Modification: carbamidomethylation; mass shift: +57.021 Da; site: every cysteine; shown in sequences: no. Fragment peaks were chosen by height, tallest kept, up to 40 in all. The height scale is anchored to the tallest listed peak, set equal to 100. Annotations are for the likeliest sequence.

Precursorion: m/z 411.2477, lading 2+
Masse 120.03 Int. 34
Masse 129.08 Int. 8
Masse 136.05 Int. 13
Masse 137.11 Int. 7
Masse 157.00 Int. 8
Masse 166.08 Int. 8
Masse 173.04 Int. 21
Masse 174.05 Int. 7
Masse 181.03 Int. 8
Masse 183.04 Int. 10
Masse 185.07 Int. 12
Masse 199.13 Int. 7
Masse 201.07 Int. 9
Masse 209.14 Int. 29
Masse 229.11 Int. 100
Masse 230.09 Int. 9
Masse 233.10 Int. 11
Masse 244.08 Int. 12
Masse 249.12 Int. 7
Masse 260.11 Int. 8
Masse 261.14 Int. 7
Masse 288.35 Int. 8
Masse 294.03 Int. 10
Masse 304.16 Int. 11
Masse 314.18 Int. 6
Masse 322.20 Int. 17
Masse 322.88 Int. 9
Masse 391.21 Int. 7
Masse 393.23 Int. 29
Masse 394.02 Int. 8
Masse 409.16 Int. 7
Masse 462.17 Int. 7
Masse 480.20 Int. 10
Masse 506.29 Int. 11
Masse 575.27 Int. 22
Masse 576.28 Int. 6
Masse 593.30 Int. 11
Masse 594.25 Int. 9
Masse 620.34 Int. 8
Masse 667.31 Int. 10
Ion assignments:
y2	229.11
b2	209.14
b4	393.23
b6-18	575.27
b3	322.20
b5	506.29
b3-18	304.16
b6	593.30
a2	181.03
b6-18 M+1	576.28
Candidates, best first:
1) HALALSPL | 0.70
2) HALALSPI | 0.30
Neutral mass: 820.481 Da

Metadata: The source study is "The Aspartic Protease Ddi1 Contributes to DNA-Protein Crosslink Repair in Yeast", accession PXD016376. Sample from Saccharomyces cerevisiae. The study asks whether the conserved aspartic protease Ddi1 helps repair DNA-protein crosslinks in budding yeast. Chromatin from yeast lacking WSS1 and DDI1, complemented with either wild-type DDI1 or the protease-dead ddi1-D220A and treated with hydroxyurea, was compared by SILAC proteomics. Chromatin pellets in 8 M urea, reduced/alkylated, Benzonase plus LysC then trypsin digestion, C18 desalting; 50 cm C18 nano-LC (nLC1000) on Orbitrap Fusion, HCD/EThcD fragmentation, ion-trap MS/MS, SILAC quantification. Recorded for this sample: material: chromatin fraction. The protease here was trypsin. Instrument and fragmentation method: Orbitrap Fusion, HCD. Fragment tolerance: 0.5 m/z.